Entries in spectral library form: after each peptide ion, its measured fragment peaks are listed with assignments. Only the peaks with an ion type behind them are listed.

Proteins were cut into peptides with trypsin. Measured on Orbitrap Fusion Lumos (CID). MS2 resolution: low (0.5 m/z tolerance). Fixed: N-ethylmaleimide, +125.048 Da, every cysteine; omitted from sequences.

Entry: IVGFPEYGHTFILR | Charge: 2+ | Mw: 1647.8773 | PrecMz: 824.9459
        Mass  Intensity %   Annotation
       389.2           16           a4
       401.2            4           y3
       417.1            4           b4
       548.2            4           y4
       616.7           72       y10^2+
       690.4            5       y11^2+
       718.7           40       y12^2+
       786.3            4           y6
       806.1            9           b7
       815.7           10 precursor-H2O^2+
       843.4           14           y7
      1000.4            7           b9
      1006.4           13           y8
      1214.6            4      y10-H2O
      1232.4          100          y10
      1233.3           15      y10 13C
      1248.6           14          b11
      1436.6            9          y12
      1474.8            4          b13
END
Chance of being right: 99%

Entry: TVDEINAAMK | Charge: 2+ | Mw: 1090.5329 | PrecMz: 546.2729
        Mass  Intensity %   Annotation
       173.1           12           a2
       201.1           13           b2
       316.1            4           b3
       420.1            2           y4
       445.1            5           b4
       534.2           10           y5
       537.2            7 precursor-H2O^2+
       647.1           10           y6
       776.2            8           y7
       814.4            2           b8
       891.3          100           y8
       945.4            3           b9
END
Chance of being right: 99%

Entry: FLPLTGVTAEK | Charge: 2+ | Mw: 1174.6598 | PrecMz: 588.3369
        Mass  Intensity %   Annotation
       233.2            9           a2
       261.1           13           b2
       449.2            5    y9-H2O^2+
       458.2          100        y9^2+
       579.4            3 precursor-H2O^2+
       604.1            5           y6
       705.1            4           y7
       915.4           55           y9
END
Chance of being right: 99%

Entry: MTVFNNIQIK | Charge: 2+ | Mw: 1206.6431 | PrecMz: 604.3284
        Mass  Intensity %   Annotation
       205.1            6           a2
       215.1           17       b2-H2O
       233.1           11           b2
       260.2           11           y2
       314.2           30       b3-H2O
       332.2            9           b3
       370.1            5       y3-H2O
       388.2           21           y3
       451.2            9           a4
       461.1            3       b4-H2O
       479.2           10           b4
       488.3           37        y8^2+
       501.2           12           y4
       538.6           14        y9^2+
       593.0            5           b5
       595.3           43 precursor-H2O^2+
       615.1           17           y5
       707.1            3           b6
       729.1           49           y6
       820.1           10           b7
       859.3            3       y7-NH3
       876.2          100           y7
       930.4            4       b8-H2O
       931.3            8       b8-NH3
       975.3           64           y8
      1043.5            5       b9-H2O
      1044.4            8       b9-NH3
      1061.4           24           b9
      1076.3            9           y9
END
Chance of being right: 99%

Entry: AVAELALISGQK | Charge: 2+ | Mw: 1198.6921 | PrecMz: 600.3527
        Mass  Intensity %   Annotation
       332.1           60           y3
       371.1           19           b4
       419.1           98           y4
       456.2            8           a5
       484.0           32           b5
       532.1           47           y5
       555.1           37           b6
       556.0           15       b6 13C
       591.2           94 precursor-H2O^2+
       645.1           44           y6
       668.2           47           b7
       716.2           42           y7
       781.2          100           b8
       812.2            8       y8-NH3
       829.3           22           y8
       868.3           84           b9
       958.4            8           y9
      1029.5           20          y10
      1053.4           30          b11
END
Chance of being right: 99%